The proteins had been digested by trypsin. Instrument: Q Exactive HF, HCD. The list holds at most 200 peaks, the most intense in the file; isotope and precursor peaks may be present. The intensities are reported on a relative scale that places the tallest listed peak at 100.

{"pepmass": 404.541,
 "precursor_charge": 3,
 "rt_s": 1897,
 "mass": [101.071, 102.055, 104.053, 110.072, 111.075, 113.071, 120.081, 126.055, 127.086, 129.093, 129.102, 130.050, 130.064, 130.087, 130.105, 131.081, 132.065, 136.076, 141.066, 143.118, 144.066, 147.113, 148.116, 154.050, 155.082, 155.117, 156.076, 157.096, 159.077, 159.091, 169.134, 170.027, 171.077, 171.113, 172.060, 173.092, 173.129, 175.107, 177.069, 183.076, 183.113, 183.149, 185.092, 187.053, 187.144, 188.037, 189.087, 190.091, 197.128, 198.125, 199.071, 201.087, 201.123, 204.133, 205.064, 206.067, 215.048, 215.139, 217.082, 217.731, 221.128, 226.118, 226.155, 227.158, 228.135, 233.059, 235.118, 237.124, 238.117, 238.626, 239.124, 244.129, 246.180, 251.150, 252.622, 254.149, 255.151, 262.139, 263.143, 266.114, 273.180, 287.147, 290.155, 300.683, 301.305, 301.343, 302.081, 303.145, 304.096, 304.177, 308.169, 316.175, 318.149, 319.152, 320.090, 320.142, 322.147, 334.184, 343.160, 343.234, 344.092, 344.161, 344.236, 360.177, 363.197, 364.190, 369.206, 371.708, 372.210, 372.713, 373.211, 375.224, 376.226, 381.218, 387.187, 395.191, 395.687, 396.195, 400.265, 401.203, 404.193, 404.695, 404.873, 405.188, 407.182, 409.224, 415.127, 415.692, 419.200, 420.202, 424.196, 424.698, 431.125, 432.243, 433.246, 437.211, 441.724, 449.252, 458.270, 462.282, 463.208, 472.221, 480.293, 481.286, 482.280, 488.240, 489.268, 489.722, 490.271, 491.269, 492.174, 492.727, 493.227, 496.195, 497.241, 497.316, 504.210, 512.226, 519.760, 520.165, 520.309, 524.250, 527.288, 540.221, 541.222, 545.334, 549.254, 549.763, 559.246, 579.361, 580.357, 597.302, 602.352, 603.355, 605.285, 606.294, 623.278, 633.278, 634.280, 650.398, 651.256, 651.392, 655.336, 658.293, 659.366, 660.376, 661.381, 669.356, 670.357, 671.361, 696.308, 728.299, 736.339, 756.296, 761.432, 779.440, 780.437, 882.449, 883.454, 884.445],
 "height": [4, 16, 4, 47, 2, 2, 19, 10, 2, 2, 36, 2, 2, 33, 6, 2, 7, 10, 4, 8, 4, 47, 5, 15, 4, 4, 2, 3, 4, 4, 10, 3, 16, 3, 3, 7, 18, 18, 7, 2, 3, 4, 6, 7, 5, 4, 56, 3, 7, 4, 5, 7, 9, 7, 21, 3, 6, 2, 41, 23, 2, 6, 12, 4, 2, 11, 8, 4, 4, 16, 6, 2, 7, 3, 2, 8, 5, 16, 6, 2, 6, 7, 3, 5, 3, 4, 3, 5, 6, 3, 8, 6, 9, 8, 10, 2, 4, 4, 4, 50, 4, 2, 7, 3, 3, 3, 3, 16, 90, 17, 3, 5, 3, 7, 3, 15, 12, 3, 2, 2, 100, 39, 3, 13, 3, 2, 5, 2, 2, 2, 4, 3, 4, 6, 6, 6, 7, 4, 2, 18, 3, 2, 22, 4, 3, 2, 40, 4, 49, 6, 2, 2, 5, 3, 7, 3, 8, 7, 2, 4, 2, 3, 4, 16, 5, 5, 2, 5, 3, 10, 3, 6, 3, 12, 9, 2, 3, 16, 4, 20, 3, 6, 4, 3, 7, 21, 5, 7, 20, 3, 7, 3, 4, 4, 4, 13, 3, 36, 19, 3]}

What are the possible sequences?
* ISECEAVHPVK, probability 99%

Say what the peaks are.
102.055 = immonium E; 110.072 = immonium H; 111.075 = immonium H 13C; 129.102 = y1-H2O; 130.087 = y1-NH3; 147.113 = y1; 148.116 = y1 13C; 173.129 = a2; 183.113 = b2-H2O; 201.123 = b2; 246.180 = y2; 302.081 = SEC-H2O internal; 304.096 = CEA internal; 308.169 = AVH internal; 320.090 = SEC internal; 334.184 = VHP internal; 343.234 = y3; 344.236 = y3 13C; 381.218 = y7-H2O^2; 437.211 = EAVH internal; 441.724 = y8^2; 462.282 = y4-H2O; 480.293 = y4; 497.241 = y9-H2O^2; 524.250 = b10-H2O^2; 549.763 = y10^2; 579.361 = y5; 650.398 = y6; 761.432 = y7-H2O; 779.440 = y7; 780.437 = y7 13C; 882.449 = y8; 883.454 = y8 13C
Looks chimeric with: M(+15.99)GIGGLDK (2+, m/z 403.71): 205.064 = b2; 262.139 = y2; 318.149 = b3; 375.224 = y3; 432.243 = y4; 489.268 = y5; 602.352 = y6